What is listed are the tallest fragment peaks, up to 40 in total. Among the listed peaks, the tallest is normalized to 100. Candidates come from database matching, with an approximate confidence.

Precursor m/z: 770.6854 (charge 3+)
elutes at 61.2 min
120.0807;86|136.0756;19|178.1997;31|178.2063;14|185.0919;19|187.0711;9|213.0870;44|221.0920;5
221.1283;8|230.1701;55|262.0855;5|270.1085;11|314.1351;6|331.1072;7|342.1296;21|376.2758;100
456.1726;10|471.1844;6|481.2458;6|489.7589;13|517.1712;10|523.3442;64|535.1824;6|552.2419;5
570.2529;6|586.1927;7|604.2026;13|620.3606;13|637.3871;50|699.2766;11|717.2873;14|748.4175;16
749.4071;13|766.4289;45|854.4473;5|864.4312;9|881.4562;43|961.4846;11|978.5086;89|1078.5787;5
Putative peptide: DGTGGM[Oxidation]SIYGETFPDENFK[TMT6plex]
Estimated probability: 0.90
Close rivals: nothing close
Mods: oxidation on M6 and a TMT 6/10/11-plex tag on K19; Calculated mass: 2309.0361 Da; Cleavages seen: 7 of 18; Protein's organism: Mus musculus; Precursor neutral mass: 2309.034 Da
Assignments: 376.28 [y1] | 523.34 [y2] | 637.39 [y3] | 766.43 [y4] | 881.46 [y5] | 978.51 [y6] | 489.76 [y6++] | 535.18 [b6] | 620.36 [y3-NH3] | 748.42 [y4-H2O] | 749.41 [y4-NH3] | 864.43 [y5-NH3] | 961.48 [y6-NH3] | 481.25 [y6-NH3++] | 471.18 [b6-CH4SO] | 517.17 [b6-H2O] | 604.20 [b7-H2O] | 717.29 [b8-H2O] | 185.09 [internal PD-CO] | 187.07 [internal GE] | 213.09 [internal PD] | 221.09 [internal YG] | 262.09 [internal GGM[Oxidation]] | 342.13 [internal PDE] | 456.17 [internal PDEN] | 120.08 [imm(F)] | 136.08 [imm(Y)] | 230.17 [intact tag]

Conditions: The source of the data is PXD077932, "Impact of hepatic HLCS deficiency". The specimen is from Mus musculus. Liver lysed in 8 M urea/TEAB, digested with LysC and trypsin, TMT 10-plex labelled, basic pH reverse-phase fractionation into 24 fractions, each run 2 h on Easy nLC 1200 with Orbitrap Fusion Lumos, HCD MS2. The sample: run type: fraction series; material: liver; genotype: Hlcs floxed; time: 24 h fasted; tmt mix: eGFP-injected control and iCre-injected Hlcs liver knockout; fraction: 10. Proteins were digested with trypsin. Spectra were recorded on Orbitrap Fusion Lumos using HCD fragmentation.